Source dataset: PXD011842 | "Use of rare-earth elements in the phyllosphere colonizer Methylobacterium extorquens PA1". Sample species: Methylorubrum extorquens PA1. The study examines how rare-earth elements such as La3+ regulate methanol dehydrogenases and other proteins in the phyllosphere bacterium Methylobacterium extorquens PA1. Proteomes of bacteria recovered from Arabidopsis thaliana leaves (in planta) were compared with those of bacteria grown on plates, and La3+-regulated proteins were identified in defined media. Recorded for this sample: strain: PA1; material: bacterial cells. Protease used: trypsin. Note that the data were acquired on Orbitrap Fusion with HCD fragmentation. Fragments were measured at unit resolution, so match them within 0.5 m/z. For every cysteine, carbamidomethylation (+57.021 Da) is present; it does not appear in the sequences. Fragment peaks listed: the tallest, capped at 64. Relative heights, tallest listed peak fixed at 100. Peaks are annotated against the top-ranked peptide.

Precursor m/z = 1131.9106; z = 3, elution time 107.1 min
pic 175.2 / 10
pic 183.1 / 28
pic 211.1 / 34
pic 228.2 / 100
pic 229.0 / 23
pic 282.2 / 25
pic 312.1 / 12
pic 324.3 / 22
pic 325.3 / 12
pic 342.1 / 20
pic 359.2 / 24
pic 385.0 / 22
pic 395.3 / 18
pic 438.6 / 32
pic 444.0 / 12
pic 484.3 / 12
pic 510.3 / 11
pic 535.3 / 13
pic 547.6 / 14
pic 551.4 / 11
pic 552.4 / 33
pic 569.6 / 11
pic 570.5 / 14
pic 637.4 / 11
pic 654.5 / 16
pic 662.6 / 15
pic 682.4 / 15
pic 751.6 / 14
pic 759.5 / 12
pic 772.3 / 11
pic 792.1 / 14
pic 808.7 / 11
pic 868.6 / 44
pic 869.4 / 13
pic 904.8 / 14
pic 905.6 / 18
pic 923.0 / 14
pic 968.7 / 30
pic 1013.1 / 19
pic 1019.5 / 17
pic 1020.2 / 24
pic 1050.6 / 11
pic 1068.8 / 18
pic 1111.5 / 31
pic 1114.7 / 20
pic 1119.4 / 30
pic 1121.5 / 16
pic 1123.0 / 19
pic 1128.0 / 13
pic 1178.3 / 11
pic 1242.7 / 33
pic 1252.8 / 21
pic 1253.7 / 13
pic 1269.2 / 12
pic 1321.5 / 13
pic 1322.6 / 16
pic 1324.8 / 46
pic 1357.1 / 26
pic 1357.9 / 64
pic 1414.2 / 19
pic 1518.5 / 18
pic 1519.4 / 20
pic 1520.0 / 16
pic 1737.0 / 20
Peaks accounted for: y(1) 175.2; y(2) 312.1; y(7) 751.6; y(8) 808.7; y(10) 1050.6; y(11) 1121.5; y(12) 1252.8; y(13)++ 662.6; y(17)++ 868.6; y(19)++ 968.7; y(20)++ 1019.5; y(21)++ 1068.8; y(22)++ 1119.4; y(26)++ 1321.5; y(27)++ 1357.1; y(30)++ 1518.5; b(2) 228.2; b(3) 359.2; b(5) 569.6; b(6) 682.4; b(13) 1357.9; b(26)++ 1322.6; y(9)-NH3 905.6; b(2)-NH3 211.1; b(5)-H2O 551.4; b(5)-NH3 552.4; a(6) 654.5; b(3)-NH3 or b(6)++ 342.1; y(12) 13C 1253.7
Proposed peptides:
  LNMPIIASAMDTVTEAPMAIAMAQNGGLGVIHR - 99%
Chemical formula: C145H245N41O44S4; Calculated mass: 3392.7077 Da; Intensity explained: 51%; Backbone bonds with an ion: 18 of 32; Taxon: Methylorubrum extorquens; Observed mass: 3392.710 Da